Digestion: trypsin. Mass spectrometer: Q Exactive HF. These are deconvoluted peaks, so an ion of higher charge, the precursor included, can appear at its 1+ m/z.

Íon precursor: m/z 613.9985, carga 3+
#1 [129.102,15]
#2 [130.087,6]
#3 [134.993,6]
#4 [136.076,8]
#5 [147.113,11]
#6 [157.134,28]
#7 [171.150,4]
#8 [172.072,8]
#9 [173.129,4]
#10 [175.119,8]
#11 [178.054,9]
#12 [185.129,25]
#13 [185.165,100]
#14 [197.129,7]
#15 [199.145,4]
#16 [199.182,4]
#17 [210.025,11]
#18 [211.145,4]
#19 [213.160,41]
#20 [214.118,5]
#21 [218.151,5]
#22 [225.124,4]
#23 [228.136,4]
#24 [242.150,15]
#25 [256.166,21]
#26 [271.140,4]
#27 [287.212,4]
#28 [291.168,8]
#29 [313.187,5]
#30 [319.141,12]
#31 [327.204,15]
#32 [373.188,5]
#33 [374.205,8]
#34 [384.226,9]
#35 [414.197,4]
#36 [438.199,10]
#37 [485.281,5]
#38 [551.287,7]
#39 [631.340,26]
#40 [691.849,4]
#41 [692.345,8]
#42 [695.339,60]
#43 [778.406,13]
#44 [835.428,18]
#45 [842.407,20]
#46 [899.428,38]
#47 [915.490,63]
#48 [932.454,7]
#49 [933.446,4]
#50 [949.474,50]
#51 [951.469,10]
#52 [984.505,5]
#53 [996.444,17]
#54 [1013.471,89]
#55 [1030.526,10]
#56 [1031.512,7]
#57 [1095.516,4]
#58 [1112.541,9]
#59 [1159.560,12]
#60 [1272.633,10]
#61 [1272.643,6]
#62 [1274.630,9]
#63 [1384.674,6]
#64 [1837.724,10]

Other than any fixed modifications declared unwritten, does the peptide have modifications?
No reportable modification.

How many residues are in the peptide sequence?
It contains 17 residues.

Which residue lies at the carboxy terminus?
K, lysine.

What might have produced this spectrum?
ALAALQIEDPSADELRK
Estimated probability: 99%

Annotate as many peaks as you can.
129.102: y1-18, 130.087: y1-17, 147.113: y1, 157.134: a2, 185.129: b2, 256.166: b3, 313.187: int ALQ, 327.204: b4, 384.226: int AALQ, 691.849: y12-18^2, 692.345: y12-17^2, 915.490: y8, 1030.526: y9, 1159.560: y10, 1272.643: y11

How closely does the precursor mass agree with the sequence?
Calculated m/z: 613.9985; error: -0.1 ppm.

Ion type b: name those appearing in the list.
b2, b3 and b4.

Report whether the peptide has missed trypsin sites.
1 left uncut: after R16.